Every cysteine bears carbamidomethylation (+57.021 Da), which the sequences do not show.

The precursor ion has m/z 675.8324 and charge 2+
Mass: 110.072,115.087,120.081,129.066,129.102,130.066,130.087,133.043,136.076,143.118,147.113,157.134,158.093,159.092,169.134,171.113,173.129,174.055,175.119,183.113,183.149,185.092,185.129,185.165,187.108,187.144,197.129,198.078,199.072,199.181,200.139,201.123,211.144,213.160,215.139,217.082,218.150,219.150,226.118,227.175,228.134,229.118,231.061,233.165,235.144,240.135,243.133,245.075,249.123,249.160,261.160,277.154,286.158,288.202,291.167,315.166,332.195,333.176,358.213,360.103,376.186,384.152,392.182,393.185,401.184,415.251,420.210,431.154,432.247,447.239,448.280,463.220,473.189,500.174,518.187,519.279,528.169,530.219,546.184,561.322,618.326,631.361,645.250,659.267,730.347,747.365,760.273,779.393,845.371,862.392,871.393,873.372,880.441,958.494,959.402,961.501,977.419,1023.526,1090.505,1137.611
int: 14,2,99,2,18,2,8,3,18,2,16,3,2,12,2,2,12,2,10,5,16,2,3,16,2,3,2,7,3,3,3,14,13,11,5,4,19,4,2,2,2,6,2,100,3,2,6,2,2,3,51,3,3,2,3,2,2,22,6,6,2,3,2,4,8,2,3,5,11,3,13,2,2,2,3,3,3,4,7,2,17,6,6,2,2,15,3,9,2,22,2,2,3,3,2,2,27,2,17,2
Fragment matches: imm(F) = 120.081, y1-H2O = 129.102, y1-NH3 = 130.087, y1 = 147.113, imm(W) = 159.092, y2-H2O = 200.139, y2-NH3 = 201.123, internal-N(+0.98)E-CO = 217.082, y2 = 218.150, internal-ID = 229.118, internal-DN(+0.98) = 231.061, a2 = 233.165, internal-N(+0.98)E = 245.075, b2 = 261.160, y3-H2O = 315.166, y3 = 333.176, internal-DN(+0.98)E = 360.103, internal-FID = 376.186, internal-WVD = 401.184, internal-N(+0.98)EW = 431.154, y4 = 432.247, internal-IDN(+0.98)E = 473.189, internal-DN(+0.98)EW = 546.184, y5 = 618.326, y6-NH3 = 730.347, y6 = 747.365, y7-NH3 = 845.371, y7 = 862.392, y8-H2O = 959.402, y8 = 977.419, y9 = 1090.505
Candidate peptides:
- LFIDN(+0.98)EWVDAK [firm, 99%]
Modified residues: deamidation on N5
Precursor mass error: -0.1 ppm
Backbone bonds with an ion: 9 of 10
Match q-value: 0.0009
Precursor neutral mass: 1349.650 Da
Order not fixed by the main ion series: L1-F2

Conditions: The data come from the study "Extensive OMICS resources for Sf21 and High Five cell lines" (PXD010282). The study's record names Spodoptera frugiperda and Trichoplusia ni. Digestion enzyme: trypsin. Fragment peaks have been charge-reduced to 1+ wherever their charge could be determined.